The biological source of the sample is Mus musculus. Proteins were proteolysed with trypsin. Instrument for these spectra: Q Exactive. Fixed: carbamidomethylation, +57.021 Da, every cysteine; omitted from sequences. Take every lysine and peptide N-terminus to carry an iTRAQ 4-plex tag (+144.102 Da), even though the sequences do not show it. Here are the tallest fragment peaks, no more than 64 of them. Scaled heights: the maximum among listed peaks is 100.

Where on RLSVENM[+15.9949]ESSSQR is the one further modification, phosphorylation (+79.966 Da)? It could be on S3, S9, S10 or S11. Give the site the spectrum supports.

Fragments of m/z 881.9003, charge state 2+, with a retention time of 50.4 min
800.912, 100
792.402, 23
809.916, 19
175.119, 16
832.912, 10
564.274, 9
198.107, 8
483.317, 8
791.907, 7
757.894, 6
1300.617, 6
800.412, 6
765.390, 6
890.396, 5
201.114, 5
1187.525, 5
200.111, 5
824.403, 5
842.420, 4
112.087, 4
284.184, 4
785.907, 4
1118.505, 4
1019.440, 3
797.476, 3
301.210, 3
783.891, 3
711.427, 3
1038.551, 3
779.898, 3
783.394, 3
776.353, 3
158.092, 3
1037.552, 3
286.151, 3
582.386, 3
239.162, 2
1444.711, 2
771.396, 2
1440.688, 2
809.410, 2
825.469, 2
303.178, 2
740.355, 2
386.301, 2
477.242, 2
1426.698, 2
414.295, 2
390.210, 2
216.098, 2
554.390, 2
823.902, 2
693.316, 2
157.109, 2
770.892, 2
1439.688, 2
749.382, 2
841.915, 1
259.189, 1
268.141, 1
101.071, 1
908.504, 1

Looking at y5 at 564.274, y6 at 693.316 and b5 at 809.410, the match is with S3, not with S9. Compatible with y4 at 477.242, y5 at 564.274 and b5 at 809.410: S3. Not compatible: S10. With the modification on S3 there is a fit to y4 at 477.242, y5 at 564.274 and b5 at 809.410; with it on S11 there is not. S3 bears the modification, and the peptide is RLS[+79.9663]VENM[+15.9949]ESSSQR.

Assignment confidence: very strong, 99%
Peaks accounted for:
101.071 Q immonium
112.087 R-NH3 immonium
157.109 y1-H2O
158.092 y1-NH3
175.119 y1
286.151 y2-NH3
301.210 b1
303.178 y2
386.301 a2
390.210 y3
414.295 b2
477.242 y4
483.317 b3-H3PO4
564.274 y5
582.386 b4-H3PO4
693.316 y6
711.427 b5-H3PO4
776.353 y7-CH4SO
809.410 b5
825.469 b6-H3PO4
832.912 p-H3PO4++
890.396 y8-CH4SO
1019.440 y9-CH4SO
1118.505 y10-CH4SO